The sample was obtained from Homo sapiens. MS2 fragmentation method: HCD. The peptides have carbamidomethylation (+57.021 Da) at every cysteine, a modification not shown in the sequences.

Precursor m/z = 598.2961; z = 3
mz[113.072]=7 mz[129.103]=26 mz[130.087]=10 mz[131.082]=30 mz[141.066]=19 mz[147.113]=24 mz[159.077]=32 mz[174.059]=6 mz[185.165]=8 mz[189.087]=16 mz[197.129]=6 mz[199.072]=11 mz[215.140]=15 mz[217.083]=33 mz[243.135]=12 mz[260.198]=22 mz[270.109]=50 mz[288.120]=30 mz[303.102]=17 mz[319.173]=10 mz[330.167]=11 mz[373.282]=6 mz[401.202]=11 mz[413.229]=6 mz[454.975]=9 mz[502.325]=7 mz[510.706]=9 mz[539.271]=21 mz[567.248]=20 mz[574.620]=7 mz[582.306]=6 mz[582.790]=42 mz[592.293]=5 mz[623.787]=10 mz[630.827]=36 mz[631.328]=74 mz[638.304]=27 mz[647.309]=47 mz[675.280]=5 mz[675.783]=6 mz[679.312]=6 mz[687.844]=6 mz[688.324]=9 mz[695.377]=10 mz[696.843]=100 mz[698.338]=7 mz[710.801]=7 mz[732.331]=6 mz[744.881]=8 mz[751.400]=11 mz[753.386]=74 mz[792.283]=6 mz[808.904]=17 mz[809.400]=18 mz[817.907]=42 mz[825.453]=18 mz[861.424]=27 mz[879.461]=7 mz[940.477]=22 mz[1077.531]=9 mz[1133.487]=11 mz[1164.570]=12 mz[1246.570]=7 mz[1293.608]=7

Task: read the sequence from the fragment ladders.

From precursor m/z 598.2961 and charge 3+, the neutral mass comes to 1791.866 Da.

y-ion series, C-terminus onward, starting at 19.018 (water plus a proton):
y1 147.113: +128.095 = K
y2 260.198: +113.085 = L/I
y3 373.282: +113.084 = L/I
y4 502.325: +129.043 = E
y(n) 825.453: +323.128 = a mass that would fit H + W
y(n) 940.477: +115.024 = D
y(n) 1077.531: +137.054 = H
y(n) 1164.570: +87.039 = S
y(n) 1293.608: +129.038 = E
Intact peptide (MH+) less the final y ion: 499.27 = a gap, not read here

b series read N-terminus first; origin at a proton (1.007):
b2 159.077: +158.070 = a mass that would fit A + S, or G + T
b3 288.120: +129.043 = E
b4 401.202: +113.082 = L/I

Between the cleavages of b 401.202 and y 1293.608, by the precursor mass: 99.07 = V

That gives {158.070}ELVESHD{323.128}ELLK; these steps do not settle the rest. L stands for leucine or isoleucine, which have the same mass.

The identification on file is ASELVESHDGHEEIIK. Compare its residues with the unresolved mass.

AS accounts for the 158.070 gap (calc. 158.069).
GHE accounts for the 323.128 gap (calc. 323.123).
The peptide's calculated mass is 1791.864 Da.

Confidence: 0.99
Explained peaks:
- 129.10: y1-H2O
- 130.09: y1-NH3
- 131.08: a2
- 141.07: b2-H2O
- 147.11: y1
- 159.08: b2
- 189.09: int(SE-CO)
- 199.07: int(SE-H2O)
- 215.14: int(EL-CO)
- 217.08: int(SE)
- 243.14: int(EL)
- 260.20: y2
- 270.11: b3-H2O
- 288.12: b3
- 330.17: int(SEL)
- 373.28: y3
- 401.20: b4
- 413.23: y7²⁺
- 502.33: y4
- 539.27: y9²⁺
- 574.62: y15³⁺
- 582.79: y10²⁺
- 592.29: prec-H2O³⁺
- 638.30: y11-H2O²⁺
- 647.31: y11²⁺
- 687.84: y12-H2O²⁺
- 688.32: y12-NH3²⁺
- 696.84: y12²⁺
- 698.34: b7-H2O
- 710.80: b13²⁺
- 751.40: y6-NH3
- 753.39: y13²⁺
- 808.90: y14-H2O²⁺
- 809.40: y14-NH3²⁺
- 817.91: y14²⁺
- 825.45: y7
- 861.42: y15²⁺
- 940.48: y8
- 1077.53: y9
- 1164.57: y10
- 1293.61: y11